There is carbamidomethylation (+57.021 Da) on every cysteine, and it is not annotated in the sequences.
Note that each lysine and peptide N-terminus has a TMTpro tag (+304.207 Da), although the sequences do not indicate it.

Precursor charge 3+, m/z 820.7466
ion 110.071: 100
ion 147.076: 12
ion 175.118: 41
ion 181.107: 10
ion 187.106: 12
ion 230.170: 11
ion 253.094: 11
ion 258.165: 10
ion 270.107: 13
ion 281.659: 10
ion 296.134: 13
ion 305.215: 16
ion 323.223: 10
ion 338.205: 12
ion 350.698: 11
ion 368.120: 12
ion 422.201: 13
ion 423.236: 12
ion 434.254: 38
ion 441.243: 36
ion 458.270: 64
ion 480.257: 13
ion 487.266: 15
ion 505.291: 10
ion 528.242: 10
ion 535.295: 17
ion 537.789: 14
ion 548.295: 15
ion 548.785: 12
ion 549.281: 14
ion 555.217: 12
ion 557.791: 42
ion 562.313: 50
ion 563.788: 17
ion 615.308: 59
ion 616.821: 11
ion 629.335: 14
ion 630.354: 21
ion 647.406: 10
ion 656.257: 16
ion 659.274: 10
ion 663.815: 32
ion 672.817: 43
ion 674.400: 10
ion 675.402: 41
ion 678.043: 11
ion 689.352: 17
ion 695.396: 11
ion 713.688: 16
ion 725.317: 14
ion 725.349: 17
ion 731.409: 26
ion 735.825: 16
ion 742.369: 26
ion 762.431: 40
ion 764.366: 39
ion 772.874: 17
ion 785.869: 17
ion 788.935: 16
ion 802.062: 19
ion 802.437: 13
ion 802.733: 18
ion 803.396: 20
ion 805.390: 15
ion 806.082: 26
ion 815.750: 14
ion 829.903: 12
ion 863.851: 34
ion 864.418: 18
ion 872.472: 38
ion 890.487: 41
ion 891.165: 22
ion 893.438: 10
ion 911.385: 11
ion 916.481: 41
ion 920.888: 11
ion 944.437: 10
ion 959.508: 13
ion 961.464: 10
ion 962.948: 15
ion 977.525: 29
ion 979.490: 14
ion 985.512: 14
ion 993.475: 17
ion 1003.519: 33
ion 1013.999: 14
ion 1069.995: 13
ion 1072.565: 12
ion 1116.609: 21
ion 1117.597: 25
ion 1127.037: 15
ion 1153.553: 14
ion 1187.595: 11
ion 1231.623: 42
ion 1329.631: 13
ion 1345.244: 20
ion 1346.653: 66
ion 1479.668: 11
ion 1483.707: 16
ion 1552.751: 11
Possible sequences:
1) EAGLSQSHDDLSNATATPSVR 0.99
Elemental formula: C95[13C]7H167N29[15N]2O39
Precursor error: -1.4 ppm
Explained intensity: 61%
Cleavages seen: 17 of 20
Protein: Phospholipid transfer protein C2CD2L (C2CD2L, O14523)
Position in protein: 656-676
Peaks accounted for:
110.071 → H immonium
175.118 → y1
187.106 → int SV
253.094 → int HD
305.215 → whole tag
368.120 → int HDD
434.254 → b1
441.243 → y4-NH3
458.270 → y4
505.291 → b2
548.785 → b8-H2O^2
549.281 → b8-NH3^2
557.791 → b8^2
562.313 → b3
615.308 → b9^2
630.354 → y6
647.406 → a4
663.815 → b10-H2O^2
672.817 → b10^2
675.402 → b4
731.409 → y7
742.369 → y14^2
762.431 → b5
764.366 → b12-NH3^2
772.874 → b12^2
785.869 → y15^2
802.437 → y8
829.903 → b13^2
872.472 → b6-H2O
890.487 → b6
916.481 → y9
959.508 → b7-H2O
977.525 → b7
985.512 → y10-H2O
993.475 → b17-NH3^2
1003.519 → y10
1013.999 → y20^2
1116.609 → y11
1231.623 → y12
1329.631 → y13-NH3
1346.653 → y13
1483.707 → y14
1552.751 → y15-H2O

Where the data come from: The sample originates from Homo sapiens. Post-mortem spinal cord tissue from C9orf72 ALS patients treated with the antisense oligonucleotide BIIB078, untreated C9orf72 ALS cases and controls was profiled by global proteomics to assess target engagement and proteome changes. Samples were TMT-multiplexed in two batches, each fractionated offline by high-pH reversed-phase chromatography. Recorded for this sample: run type: fraction series; material: spinal cord tissue; extract: high-pH reversed-phase peptide fraction; fraction: 43. Digestion: trypsin. The instrument in this experiment was Orbitrap Astral; ions were fragmented by HCD.